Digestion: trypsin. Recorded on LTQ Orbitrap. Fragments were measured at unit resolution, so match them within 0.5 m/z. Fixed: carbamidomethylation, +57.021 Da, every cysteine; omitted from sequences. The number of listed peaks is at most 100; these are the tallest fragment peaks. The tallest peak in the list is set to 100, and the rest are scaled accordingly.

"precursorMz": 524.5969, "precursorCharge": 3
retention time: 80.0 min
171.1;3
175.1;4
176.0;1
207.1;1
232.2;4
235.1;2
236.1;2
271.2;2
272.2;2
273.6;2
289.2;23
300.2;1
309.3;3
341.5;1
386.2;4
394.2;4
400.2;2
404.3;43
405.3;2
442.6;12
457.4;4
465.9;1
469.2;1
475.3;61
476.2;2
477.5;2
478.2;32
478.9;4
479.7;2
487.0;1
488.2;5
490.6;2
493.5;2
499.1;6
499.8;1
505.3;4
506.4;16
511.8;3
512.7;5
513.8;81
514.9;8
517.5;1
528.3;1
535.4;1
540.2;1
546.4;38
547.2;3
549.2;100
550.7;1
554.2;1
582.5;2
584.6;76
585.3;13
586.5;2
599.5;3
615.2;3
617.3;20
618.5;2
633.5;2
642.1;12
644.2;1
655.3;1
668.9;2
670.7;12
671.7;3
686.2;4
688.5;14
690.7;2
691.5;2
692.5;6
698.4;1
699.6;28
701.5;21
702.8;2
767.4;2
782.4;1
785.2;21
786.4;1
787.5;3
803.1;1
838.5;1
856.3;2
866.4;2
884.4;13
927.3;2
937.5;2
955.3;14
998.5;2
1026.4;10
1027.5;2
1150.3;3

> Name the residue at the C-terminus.
Arginine (R).

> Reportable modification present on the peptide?
Modifications to report: none.

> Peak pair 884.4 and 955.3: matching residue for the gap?
Observed difference: 70.9. Matching residue: alanine (A). Residue mass: 71.0.

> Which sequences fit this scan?
LGGVSDAAAAAAAAADGGR (prob. 99%)

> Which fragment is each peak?
171.1 b2; 175.1 y1; 232.2 y2; 289.2 y3; 404.3 y4; 405.3 y4 iso1; 442.6 b11^2 or y11-H2O^2; 457.4 y5-H2O; 475.3 y5; 476.2 y5 iso1; 478.2 b12^2; 513.8 b13^2; 546.4 y6; 547.2 y6 iso1; 549.2 b14^2; 584.6 b15^2; 617.3 y7; 633.5 b16-H2O^2; 642.1 b16^2; 670.7 b17^2; 688.5 y8; 699.6 b18^2; 701.5 y17^2; 866.4 b11-H2O; 884.4 b11; 955.3 b12; 1026.4 b13; 1027.5 b13 iso1